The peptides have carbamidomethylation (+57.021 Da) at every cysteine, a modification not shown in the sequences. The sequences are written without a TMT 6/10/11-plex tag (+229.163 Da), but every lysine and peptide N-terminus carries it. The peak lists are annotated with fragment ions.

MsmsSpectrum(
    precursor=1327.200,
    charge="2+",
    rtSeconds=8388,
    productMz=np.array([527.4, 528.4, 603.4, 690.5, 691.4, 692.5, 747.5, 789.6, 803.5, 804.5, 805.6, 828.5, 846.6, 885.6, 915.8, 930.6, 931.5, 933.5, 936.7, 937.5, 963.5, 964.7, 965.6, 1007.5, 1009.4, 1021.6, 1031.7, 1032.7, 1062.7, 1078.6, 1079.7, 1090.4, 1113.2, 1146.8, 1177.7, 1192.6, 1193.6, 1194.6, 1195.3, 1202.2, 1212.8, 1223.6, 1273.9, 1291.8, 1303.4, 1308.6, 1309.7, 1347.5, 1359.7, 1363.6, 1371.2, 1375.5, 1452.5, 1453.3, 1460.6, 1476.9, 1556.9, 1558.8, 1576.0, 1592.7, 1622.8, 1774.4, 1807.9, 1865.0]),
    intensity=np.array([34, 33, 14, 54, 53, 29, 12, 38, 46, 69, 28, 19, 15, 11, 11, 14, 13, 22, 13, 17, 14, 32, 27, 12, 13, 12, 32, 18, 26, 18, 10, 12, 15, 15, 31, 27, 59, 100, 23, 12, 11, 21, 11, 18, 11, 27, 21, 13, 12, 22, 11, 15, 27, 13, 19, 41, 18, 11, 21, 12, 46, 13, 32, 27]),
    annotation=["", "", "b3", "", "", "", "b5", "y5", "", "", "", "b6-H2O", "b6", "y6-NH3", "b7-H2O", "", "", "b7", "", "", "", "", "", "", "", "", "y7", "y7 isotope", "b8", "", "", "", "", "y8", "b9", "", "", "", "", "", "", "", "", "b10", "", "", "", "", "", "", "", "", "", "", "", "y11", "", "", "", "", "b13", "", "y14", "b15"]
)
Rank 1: FIIGSVSEDNSEDEISNLVK
How sure: high
Other possibilities: none found
Modified residues: only the fixed ones
Share of listed intensity explained: 28%
Bonds covered: 10 of 19
From protein: Acetyl-CoA carboxylase 1 (ACACA, Q13085)
Location: 19-38
Species: Homo sapiens
Stretches of unproven order: F1-I3, G4-S5, S11-E12, E14-I15, S16-K20

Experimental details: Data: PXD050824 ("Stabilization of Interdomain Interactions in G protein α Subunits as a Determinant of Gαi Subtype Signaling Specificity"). The sample was sourced from Homo sapiens. Digestion: trypsin. Acquisition: CID on Orbitrap Fusion. MS2 resolution: low (0.5 m/z tolerance).